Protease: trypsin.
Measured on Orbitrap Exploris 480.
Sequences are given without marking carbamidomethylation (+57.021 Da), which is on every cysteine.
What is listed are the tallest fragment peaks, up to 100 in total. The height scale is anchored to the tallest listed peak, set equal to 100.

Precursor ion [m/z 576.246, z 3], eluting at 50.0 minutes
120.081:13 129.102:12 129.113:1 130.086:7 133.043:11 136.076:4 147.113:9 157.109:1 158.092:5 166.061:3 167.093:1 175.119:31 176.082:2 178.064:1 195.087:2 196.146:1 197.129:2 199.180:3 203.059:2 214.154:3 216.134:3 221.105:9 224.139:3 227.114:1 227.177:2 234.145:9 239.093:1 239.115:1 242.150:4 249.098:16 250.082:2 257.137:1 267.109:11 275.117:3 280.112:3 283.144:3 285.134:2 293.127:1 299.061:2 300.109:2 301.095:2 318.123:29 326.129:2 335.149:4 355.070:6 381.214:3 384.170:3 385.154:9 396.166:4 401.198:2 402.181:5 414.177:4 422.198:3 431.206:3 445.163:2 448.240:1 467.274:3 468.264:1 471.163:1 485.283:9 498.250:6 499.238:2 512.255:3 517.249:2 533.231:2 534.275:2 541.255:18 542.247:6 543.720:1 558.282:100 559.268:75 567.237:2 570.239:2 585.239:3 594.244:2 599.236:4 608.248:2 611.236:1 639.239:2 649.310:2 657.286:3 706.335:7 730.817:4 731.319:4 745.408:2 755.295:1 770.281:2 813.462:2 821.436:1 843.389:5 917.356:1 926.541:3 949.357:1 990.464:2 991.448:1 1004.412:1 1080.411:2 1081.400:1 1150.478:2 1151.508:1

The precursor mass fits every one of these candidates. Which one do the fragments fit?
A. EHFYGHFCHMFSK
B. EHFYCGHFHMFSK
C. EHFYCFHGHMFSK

The peptide is EHFYCFHGHMFSK (C). How many b and y ions does each candidate match? 11 for A, 12 for B and 15 for C.

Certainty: high, 99%
Peak identities: 249.098 [b2-H2O+]; 120.081 [imm(F)]; 129.102 [y1-H2O+]; 267.109 [b2+]; 133.043 [imm(C(cam))]; 234.145 [y2+]; 147.113 [y1+]; 130.086 [y1-NH3+]; 706.335 [y6+]; 843.389 [y7+]; 396.166 [b3-H2O+]; 136.076 [imm(Y)]; 731.319 [y11++ isotope]; 414.177 [b3+]; 730.817 [y11++]; 599.236 [b9-H2O++]; 381.214 [y3+]; 422.198 [y7++]; 657.286 [y10++]; 216.134 [y2-H2O+]; 512.255 [y4+]; 570.239 [prec-H2O+++]; 533.231 [y12+++]; 990.464 [y8+]; 649.310 [y5+]; 1150.478 [y9+]; 326.129 [internal-GHM]; 608.248 [b9++]; 567.237 [y9-NH3++]; 445.163 [internal-CFH]; 239.115 [a2+]